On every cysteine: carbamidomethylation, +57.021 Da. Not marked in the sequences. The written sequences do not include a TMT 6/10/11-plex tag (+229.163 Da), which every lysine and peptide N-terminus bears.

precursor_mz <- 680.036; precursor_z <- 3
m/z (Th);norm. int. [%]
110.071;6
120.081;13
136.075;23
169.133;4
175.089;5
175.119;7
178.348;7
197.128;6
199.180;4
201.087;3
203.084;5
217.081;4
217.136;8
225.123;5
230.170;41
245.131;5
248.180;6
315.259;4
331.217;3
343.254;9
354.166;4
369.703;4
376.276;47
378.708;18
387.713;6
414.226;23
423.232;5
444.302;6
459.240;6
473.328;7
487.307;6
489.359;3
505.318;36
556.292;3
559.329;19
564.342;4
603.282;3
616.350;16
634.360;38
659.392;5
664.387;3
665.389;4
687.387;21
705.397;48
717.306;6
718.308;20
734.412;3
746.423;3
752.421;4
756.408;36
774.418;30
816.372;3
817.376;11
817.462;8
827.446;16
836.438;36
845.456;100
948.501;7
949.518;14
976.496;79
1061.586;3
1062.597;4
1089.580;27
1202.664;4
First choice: LTDGASAMLIMAEEK, 0.99
Theoretical neutral mass: 2037.0892 Da | Explained intensity: 76% | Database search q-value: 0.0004 | Protein's organism: Homo sapiens | Observed mass: 2037.086 Da | Order not shown by the fragments: none
Ions assigned: y1 = 376.276 | y2 = 505.318 | y3 = 634.360 | y4 = 705.397 | y5 = 836.438 | y6 = 949.518 | y7 = 1062.597 | b1 = 343.254 | b2 = 444.302 | b3 = 559.329 | b4 = 616.350 | b5 = 687.387 | b6 = 774.418 | b7 = 845.456 | b8 = 976.496 | b9 = 1089.580 | b10 = 1202.664 | y2-H2O = 487.307 | b6-H2O = 756.408 | b7-H2O = 827.446 | a1 = 315.259 | a5 = 659.392 | a6 = 746.423 | a7 = 817.462 | a8 = 948.501 | a9 = 1061.586 | internal AM-CO = 175.089 | internal AE = 201.087 | internal AM = 203.084 | internal TD = 217.081 | internal ML-CO = 217.136 | internal ML = 245.131 | whole tag = 230.170

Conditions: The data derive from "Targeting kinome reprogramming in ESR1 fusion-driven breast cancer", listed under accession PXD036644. Organisms in this study: Homo sapiens and Mus musculus. Digestion of the proteins employed trypsin. Acquisition: HCD on LTQ Orbitrap.